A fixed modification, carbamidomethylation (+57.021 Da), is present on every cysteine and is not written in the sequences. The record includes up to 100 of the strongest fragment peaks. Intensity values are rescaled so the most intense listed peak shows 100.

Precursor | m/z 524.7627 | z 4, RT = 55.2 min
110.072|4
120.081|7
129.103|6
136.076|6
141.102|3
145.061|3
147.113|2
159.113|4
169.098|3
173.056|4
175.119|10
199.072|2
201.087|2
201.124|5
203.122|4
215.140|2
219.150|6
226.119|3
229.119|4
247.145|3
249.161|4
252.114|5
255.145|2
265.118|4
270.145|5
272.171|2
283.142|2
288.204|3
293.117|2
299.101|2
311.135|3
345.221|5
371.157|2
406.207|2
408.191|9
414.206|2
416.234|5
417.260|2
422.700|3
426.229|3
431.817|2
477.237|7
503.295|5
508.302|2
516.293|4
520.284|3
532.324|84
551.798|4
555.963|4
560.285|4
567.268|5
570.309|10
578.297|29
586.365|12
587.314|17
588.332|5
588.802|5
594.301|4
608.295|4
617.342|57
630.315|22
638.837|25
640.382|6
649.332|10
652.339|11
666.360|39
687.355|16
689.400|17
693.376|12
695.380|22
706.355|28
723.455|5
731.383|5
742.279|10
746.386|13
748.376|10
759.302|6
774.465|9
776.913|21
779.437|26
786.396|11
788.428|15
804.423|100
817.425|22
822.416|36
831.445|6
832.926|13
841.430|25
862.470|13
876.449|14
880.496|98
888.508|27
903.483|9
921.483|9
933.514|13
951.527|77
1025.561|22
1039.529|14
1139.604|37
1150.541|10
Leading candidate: NGGSVEYLHNHNNKPFIR
Confidence in the match: 0.90
PTMs: none | Elemental formula: C92H138N30O27 | Error: -6.2 ppm | Backbone bonds with an ion: 11 of 17 | Protein: Serine-threonine phosophatase 2C (BN1205_023920, A0A0F7UXX2) | Location: 200-217 | Neutral mass: 2095.022 Da | Order not fixed by the main ion series: N1-V5, N13-K14, P15-F16
Fragment ions:
532.324  y4+
1139.604  y9+
888.508  y7+
841.430  y13++
638.837  y10++
695.380  y11++
1025.561  y8+
776.913  y12++
832.926  y13-NH3++
175.119  y1+
570.309  y9++
774.465  y6+
120.081  immonium F
136.076  immonium Y
110.072  immonium H
426.229  y10+++
288.204  y2+
299.101  b4-NH3+
417.260  y3-H2O+

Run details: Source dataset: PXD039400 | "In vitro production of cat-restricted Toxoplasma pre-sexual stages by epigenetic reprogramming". Species in the dataset: Homo sapiens and Toxoplasma gondii RH. The sample: strain: RH AP2XII-1 mAID / AP2XI-2 mAID; material: infected human foreskin fibroblast cells; genotype: AP2XII-1 and AP2XI-2 conditional double knockdown (auxin-inducible degron); treatment: indole-3-acetic acid (AP2 depletion); time: 48 h; medium: DMEM with 10% fetal bovine serum. Digest: trypsin. Spectra were acquired on Q Exactive HF.